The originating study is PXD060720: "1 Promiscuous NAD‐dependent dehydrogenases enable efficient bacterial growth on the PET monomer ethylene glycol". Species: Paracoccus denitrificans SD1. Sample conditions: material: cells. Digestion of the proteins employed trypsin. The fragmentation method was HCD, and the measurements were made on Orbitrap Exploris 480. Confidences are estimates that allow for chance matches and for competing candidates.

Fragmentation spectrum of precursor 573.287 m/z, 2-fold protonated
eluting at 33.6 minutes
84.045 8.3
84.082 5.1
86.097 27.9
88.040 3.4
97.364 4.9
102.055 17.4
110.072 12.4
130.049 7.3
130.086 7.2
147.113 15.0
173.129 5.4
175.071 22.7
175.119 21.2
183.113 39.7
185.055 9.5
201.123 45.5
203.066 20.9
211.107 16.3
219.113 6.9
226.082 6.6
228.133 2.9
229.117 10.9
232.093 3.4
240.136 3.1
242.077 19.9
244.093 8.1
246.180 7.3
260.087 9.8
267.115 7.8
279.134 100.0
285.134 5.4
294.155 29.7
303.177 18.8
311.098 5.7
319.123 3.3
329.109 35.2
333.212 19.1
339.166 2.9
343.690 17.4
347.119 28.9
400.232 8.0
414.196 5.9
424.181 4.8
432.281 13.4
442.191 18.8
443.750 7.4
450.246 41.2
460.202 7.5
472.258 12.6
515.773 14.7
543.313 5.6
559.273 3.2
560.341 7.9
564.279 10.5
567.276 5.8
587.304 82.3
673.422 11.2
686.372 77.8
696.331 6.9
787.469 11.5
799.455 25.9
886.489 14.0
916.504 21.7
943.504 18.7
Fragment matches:
y5 587.304
y6 686.372
internal SI 201.123
y4 450.246
internal SI-H2O 183.113
b4-H2O 329.109
y5++ 294.155
b4 347.119
imm. L/I 86.097
y7 799.455
a2 175.071
y1 175.119
b2 203.066
b3-H2O 242.077
b5-H2O 442.191
y3 303.177
y9 943.504
y6++ 343.690
y10++ 515.773
y8 886.489
y9++ 472.258
imm. H 110.072
parent-H2O++ 564.279
b3 260.087
b2-H2O 185.055
y7++ 400.232
b5 460.202
y8++ 443.750
b7 696.331
internal SI-CO 173.129
internal HF 285.134
a3 232.093
a1 88.040
a4 319.123
b6 559.273
First choice: DSGSIVHFGAR, probability 99%
Molecular formula: C49H76N16O16 | From protein: Toxic anion resistance family protein (Pden_2951, A1B691) | Location: 62-72 | Organism: Paracoccus denitrificans | Observed mass: 1144.559 Da
Apparently also in the isolation window: EVENLQVSVK, charge 2, m/z 572.81; its peaks: y1 147.113, b2 229.117, y2 246.180, y3 333.212, y4 432.281, y5 560.341, y6 673.422, y7 787.469, y8 916.504